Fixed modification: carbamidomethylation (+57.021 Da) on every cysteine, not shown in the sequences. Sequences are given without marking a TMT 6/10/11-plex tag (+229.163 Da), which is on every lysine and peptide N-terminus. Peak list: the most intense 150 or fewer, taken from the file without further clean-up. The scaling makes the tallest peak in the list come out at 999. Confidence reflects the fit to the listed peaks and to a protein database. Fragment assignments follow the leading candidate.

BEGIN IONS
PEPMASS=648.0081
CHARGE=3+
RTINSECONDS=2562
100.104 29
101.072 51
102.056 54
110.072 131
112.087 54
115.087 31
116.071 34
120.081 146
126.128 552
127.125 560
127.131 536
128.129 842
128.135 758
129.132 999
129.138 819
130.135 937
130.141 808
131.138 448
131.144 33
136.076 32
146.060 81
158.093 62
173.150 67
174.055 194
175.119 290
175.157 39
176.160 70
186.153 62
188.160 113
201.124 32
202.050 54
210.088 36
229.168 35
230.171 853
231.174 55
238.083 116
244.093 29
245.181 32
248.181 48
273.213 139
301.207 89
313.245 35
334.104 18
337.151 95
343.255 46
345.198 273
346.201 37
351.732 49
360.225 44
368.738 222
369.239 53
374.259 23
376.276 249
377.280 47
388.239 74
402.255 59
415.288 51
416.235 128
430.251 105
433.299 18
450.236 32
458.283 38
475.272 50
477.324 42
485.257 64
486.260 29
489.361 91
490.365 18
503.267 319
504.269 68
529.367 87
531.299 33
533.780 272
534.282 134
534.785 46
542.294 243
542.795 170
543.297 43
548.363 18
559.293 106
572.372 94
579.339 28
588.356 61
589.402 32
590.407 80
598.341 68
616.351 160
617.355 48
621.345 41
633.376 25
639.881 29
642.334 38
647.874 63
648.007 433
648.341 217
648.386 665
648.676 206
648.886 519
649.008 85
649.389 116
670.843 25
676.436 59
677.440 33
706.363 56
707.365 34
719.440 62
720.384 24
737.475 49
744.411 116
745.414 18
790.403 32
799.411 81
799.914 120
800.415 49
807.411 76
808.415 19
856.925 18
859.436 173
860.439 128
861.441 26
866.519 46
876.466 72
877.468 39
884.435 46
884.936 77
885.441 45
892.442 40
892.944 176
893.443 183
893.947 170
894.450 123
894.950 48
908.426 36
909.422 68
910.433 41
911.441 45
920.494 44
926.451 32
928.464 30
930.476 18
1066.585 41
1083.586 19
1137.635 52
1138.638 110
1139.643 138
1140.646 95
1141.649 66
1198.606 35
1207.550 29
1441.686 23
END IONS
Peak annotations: 129.132 [tag reporter] | 130.135 [tag reporter] | 230.171 [intact tag] | 128.129 [tag reporter] | 129.138 [tag reporter] | 130.141 [tag reporter] | 128.135 [tag reporter] | 127.125 [tag reporter] | 126.128 [tag reporter] | 127.131 [tag reporter] | 131.138 [tag reporter] | 648.007 [p^3] | 503.267 [b3] | 175.119 [y1] | 345.198 [b1] | 533.780 [y6-17^2] | 542.294 [y6^2] | 368.738 [y4^2] | 648.341 [p^3 M+1] | 648.676 [p^3 M+2] | 859.436 [b6] | 542.795 [y6^2 M+1] | 616.351 [b4] | 120.081 [immonium F] | 534.282 [y6-17^2 M+1] | 416.235 [b2] | 860.439 [b6 M+1] | 799.914 [y11^2 M+1] | 744.411 [b5] | 572.372 [y3-17] | 649.008 [p^3 M+3] | 799.411 [y11^2] | 388.239 [a2] | 504.269 [b3 M+1] | 598.341 [b4-18] | 485.257 [b3-18] | 719.440 [y4-17] | 158.093 [y1-17] | 588.356 [a4] | 231.174 [intact tag M+1] | 102.056 [immonium E] | 112.087 [immonium R-17] | 369.239 [y4^2 M+1] | 101.072 [immonium Q] | 475.272 [a3] | 800.415 [y11^2 M+2] | 617.355 [b4 M+1] | 534.785 [y6-17^2 M+2] | 360.225 [y4-17^2] | 543.297 [y6^2 M+2] | 642.334 [p-17^3] | 346.201 [b1 M+1] | 1198.606 [y7] | 131.144 [tag reporter] | 589.402 [y3] | 790.403 [y11-18^2] | 486.260 [b3-18 M+1] | 861.441 [b6 M+2] | 720.384 [y9^2] | 1083.586 [y6] | 745.414 [b5 M+1]
ID: DASLQDW(diox)EFGKR
Est. probability: 90%
Alternative assignments: none found
Calculated mass: 1940.9998 Da | Mass error: +1.4 ppm | Bonds covered: 9 of 11 | Protein match: 182 kDa tankyrase-1-binding protein (Tnks1bp1, P58871) | Location: 874-885

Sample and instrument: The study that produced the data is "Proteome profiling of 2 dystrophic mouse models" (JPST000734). Organism: Mus musculus. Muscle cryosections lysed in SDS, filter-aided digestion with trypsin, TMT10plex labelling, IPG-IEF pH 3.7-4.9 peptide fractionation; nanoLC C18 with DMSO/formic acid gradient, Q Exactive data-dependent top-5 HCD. Recorded for this sample: strain: C57BL/6 background; material: tibialis anterior muscle; health: mixed: healthy and Duchenne muscular dystrophy models; time: 16 weeks of age; multiplexed genotypes: wild type, mdx, mdx52 (3 mice each); fraction: IEF fraction 49. The protease here was trypsin. Instrument: Q Exactive; fragmentation: HCD.